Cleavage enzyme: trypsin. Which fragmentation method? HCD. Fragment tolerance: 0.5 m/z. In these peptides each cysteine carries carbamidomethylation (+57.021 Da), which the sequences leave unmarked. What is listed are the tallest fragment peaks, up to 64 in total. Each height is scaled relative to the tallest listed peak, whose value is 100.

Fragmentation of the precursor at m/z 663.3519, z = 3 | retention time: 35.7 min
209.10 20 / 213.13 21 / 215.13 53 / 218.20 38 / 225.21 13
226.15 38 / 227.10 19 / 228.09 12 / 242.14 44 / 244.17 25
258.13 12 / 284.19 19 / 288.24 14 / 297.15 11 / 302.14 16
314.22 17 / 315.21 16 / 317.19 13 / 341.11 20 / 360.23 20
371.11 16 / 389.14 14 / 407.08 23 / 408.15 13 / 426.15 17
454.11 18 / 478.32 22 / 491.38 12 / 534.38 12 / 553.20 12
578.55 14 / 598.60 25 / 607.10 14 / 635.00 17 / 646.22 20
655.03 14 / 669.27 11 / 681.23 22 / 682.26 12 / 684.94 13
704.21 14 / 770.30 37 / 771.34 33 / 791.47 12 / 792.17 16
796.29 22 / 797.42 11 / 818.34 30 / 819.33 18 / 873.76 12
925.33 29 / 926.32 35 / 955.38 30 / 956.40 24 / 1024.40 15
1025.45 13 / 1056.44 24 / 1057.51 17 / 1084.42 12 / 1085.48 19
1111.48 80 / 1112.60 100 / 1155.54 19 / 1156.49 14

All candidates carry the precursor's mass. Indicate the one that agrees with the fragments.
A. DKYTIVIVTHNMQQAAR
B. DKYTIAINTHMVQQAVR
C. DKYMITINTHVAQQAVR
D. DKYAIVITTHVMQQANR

Answer: A

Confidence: 0.99
Ion assignments:
b2-H2O	226.15
y8	955.38
y7	818.34
b2	244.17
y9	1056.44
b3	407.08
y8++	478.32
y10	1155.54
y7 isotope	819.33
y9 isotope	1057.51
y11++	635.00
y10++	578.55
y10 isotope	1156.49
y6	704.21
b3-H2O	389.14
y3	317.19
y14++	791.47